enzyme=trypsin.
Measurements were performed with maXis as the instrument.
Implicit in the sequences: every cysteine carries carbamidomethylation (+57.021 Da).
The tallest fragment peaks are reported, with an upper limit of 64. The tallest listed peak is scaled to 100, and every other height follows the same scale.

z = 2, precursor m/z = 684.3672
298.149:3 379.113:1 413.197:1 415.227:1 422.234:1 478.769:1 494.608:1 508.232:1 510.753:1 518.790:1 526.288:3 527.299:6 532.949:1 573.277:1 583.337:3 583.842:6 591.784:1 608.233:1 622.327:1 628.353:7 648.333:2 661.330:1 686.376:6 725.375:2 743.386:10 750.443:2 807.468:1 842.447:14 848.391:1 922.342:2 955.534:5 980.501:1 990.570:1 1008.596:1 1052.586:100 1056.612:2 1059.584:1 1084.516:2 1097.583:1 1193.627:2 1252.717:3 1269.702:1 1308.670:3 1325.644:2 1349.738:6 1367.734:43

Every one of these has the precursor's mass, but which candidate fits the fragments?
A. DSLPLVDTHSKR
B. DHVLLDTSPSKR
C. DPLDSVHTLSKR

Which one? A, DSLPLVDTHSKR. A count of matched b and y ions gives 11 for A, 2 for B and 2 for C.

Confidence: 0.99
Labelled peaks:
mz,ion
1052.586,y(9)
1367.734,parent
842.447,y(7)
743.386,y(6)
628.353,y(5)
527.299,y(4)
955.534,y(8)
1252.717,y(11)
583.337,y(10)++
526.288,b(5)
725.375,y(6)-H2O
1193.627,b(11)
413.197,b(4)